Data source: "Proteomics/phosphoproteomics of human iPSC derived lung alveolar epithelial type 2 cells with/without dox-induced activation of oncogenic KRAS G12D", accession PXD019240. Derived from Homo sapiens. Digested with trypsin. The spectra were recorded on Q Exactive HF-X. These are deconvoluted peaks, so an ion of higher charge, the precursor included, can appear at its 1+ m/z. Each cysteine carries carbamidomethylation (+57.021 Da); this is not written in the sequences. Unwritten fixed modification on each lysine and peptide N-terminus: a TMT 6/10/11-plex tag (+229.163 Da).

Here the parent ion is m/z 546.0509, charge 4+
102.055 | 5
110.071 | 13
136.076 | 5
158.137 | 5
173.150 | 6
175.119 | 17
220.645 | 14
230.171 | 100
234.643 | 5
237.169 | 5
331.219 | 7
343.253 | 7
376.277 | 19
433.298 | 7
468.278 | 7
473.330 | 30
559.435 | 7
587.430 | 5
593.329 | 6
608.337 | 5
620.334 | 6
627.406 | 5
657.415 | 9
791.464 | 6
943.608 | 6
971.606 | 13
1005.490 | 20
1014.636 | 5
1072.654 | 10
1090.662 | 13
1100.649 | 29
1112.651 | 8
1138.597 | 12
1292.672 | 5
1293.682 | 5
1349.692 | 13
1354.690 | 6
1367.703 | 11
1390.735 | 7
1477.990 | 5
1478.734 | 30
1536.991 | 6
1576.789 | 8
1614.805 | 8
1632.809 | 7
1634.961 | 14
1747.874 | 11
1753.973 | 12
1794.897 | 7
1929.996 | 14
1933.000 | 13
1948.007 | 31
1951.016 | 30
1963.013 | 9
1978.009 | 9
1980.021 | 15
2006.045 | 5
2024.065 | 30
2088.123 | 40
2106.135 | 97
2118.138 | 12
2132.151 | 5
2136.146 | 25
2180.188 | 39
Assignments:
E immonium	102.055
Y immonium	136.076
y1	175.119
whole tag	230.171
b1	343.253
b4	791.464
y9	1293.682
y10	1390.735
Best hit: IYERPSTTCSKPQR [fairly confident, 90%]
PTMs: only the fixed ones | Calculated mass: 2180.1778 Da | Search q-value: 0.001 | Measured neutral mass: 2180.174 Da | Order not fixed by the main ion series: Y2-R4, S6-Q13